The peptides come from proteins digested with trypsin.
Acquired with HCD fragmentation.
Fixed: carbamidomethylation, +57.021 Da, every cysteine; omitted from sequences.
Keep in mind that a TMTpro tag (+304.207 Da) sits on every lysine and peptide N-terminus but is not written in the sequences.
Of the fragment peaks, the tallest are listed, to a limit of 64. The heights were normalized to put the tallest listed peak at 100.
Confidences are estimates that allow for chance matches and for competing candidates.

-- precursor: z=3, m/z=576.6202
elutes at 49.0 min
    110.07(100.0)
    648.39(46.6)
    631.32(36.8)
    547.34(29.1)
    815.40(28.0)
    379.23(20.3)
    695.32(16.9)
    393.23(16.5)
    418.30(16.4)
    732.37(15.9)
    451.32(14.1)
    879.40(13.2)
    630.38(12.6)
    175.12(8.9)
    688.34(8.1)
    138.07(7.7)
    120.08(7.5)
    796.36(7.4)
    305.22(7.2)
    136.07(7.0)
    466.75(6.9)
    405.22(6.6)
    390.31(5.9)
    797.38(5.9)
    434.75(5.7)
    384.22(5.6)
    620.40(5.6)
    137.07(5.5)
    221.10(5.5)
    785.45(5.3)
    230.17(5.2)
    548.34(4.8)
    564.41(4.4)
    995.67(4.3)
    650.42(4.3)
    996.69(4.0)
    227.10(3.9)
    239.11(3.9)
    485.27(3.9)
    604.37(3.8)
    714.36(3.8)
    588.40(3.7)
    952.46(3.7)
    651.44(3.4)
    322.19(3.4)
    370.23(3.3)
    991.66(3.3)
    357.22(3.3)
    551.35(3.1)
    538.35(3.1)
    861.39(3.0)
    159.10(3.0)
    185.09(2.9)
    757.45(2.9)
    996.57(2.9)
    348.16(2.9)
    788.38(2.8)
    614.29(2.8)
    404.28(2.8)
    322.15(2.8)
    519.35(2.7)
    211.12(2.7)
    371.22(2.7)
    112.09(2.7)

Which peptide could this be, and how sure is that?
{"LETHM[Oxidation]TPEM[Oxidation]FR": "secure"}

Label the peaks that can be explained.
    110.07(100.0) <immonium H>
    648.39(46.6) <b3>
    631.32(36.8) <y5-CH4SO>
    547.34(29.1) <b2>
    815.40(28.0) <unassigned>
    379.23(20.3) <unassigned>
    695.32(16.9) <y5>
    393.23(16.5) <b4^2+>
    418.30(16.4) <b1>
    732.37(15.9) <y6-CH4SO>
    451.32(14.1) <unassigned>
    879.40(13.2) <y7-CH4SO>
    630.38(12.6) <b3-H2O>
    175.12(8.9) <y1>
    688.34(8.1) <unassigned>
    138.07(7.7) <unassigned>
    120.08(7.5) <immonium F>
    796.36(7.4) <y6>
    305.22(7.2) <tag ion>
    136.07(7.0) <unassigned>
    466.75(6.9) <b5^2+>
    405.22(6.6) <y3-CH4SO>
    390.31(5.9) <a1>
    797.38(5.9) <unassigned>
    434.75(5.7) <unassigned>
    384.22(5.6) <b4-H2O^2+>
    620.40(5.6) <a3>
    137.07(5.5) <unassigned>
    221.10(5.5) <int(TH-H2O)>
    785.45(5.3) <b4>
    230.17(5.2) <unassigned>
    548.34(4.8) <unassigned>
    564.41(4.4) <unassigned>
    995.67(4.3) <unassigned>
    650.42(4.3) <unassigned>
    996.69(4.0) <unassigned>
    227.10(3.9) <int(PE)>
    239.11(3.9) <int(TH)>
    485.27(3.9) <unassigned>
    604.37(3.8) <unassigned>
    714.36(3.8) <unassigned>
    588.40(3.7) <unassigned>
    952.46(3.7) <unassigned>
    651.44(3.4) <unassigned>
    322.19(3.4) <y2>
    370.23(3.3) <unassigned>
    991.66(3.3) <unassigned>
    357.22(3.3) <unassigned>
    551.35(3.1) <unassigned>
    538.35(3.1) <unassigned>
    861.39(3.0) <unassigned>
    159.10(3.0) <unassigned>
    185.09(2.9) <unassigned>
    757.45(2.9) <a4>
    996.57(2.9) <unassigned>
    348.16(2.9) <y5^2+>
    788.38(2.8) <unassigned>
    614.29(2.8) <unassigned>
    404.28(2.8) <unassigned>
    322.15(2.8) <unassigned>
    519.35(2.7) <a2>
    211.12(2.7) <int(TH-CO)>
    371.22(2.7) <unassigned>
    112.09(2.7) <immonium R-NH3>

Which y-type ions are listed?
y1, y2, y5 and y6.